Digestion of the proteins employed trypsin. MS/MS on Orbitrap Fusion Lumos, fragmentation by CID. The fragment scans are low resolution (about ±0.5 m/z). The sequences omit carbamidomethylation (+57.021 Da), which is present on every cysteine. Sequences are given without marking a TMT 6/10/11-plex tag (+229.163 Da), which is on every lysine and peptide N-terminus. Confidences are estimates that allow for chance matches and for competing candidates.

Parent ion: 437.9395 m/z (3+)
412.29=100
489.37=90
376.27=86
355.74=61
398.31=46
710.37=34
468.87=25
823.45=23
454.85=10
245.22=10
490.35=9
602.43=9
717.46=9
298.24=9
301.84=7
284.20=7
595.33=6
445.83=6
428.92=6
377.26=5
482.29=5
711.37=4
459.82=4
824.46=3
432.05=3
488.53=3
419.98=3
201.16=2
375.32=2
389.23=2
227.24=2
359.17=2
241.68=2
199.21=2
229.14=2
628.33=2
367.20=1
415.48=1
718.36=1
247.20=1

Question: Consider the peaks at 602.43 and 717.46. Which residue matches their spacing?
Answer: The step is 115.03; aspartate (D) has residue mass 115.03 and matches it.

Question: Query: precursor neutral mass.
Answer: With 1.00728 as the proton mass, (m/z − 1.00728) × 3 = 1310.797 Da.

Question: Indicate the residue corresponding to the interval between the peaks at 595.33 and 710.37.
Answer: Taking the difference yields 115.04, in agreement with aspartate (D), residue mass 115.03.

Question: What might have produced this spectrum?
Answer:
- HDLDIIK - 99%

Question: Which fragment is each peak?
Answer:
y2(2+): 245.22
b3(2+): 298.24
y3(2+): 301.84
b4(2+): 355.74
b1: 367.20
y1: 376.27
y1 13C: 377.26
b5(2+): 412.29
p-18(3+): 432.05
b6-18(2+): 459.82
b6(2+): 468.87
b2: 482.29
y2: 489.37
y2 13C: 490.35
b3: 595.33
y3: 602.43
b4: 710.37
b4 13C: 711.37
y4: 717.46
y4 13C: 718.36
b5: 823.45
b5 13C: 824.46

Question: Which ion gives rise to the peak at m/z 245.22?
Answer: The ion y2(2+) accounts for m/z 245.22: the last 2 residues (IK), charge 2+.

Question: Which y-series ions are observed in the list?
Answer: y1, y2, y3 and y4.

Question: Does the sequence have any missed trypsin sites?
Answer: No, none.

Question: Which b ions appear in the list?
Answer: b1, b2, b3, b4, b5 and b6.